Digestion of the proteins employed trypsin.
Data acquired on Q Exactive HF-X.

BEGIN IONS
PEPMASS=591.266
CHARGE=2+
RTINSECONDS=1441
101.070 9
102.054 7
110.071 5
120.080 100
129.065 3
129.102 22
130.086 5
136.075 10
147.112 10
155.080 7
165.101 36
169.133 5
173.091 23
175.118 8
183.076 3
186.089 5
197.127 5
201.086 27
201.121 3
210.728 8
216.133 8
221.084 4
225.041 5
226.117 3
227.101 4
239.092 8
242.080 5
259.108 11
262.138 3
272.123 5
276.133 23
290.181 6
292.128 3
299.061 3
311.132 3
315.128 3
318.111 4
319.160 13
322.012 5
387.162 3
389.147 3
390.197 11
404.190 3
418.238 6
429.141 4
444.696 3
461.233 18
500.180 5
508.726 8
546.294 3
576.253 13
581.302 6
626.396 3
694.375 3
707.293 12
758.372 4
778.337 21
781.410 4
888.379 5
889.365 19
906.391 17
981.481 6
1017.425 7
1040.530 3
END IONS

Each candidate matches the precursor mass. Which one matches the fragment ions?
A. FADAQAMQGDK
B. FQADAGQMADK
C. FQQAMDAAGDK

C, that is, FQQAMDAAGDK. Matching b and y ions: 3 for A, 4 for B and 11 for C.

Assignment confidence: 99%
Ion assignments:
120.080 → Imm-F
276.133 → b2
129.102 → y1-H2O
778.337 → y8
889.365 → y9-NH3
461.233 → y5
906.391 → y9
319.160 → y3
576.253 → y6
707.293 → y7
259.108 → b2-NH3
390.197 → y4
147.112 → y1
101.070 → Imm-Q
508.726 → y10-H2O^2+
1017.425 → y10-NH3
130.086 → y1-NH3
888.379 → y9-H2O
318.111 → internal AMD
444.696 → y9-H2O^2+
389.147 → internal AMDA
262.138 → y2
129.065 → internal AG
404.190 → b3
315.128 → internal DAAG
387.162 → b3-NH3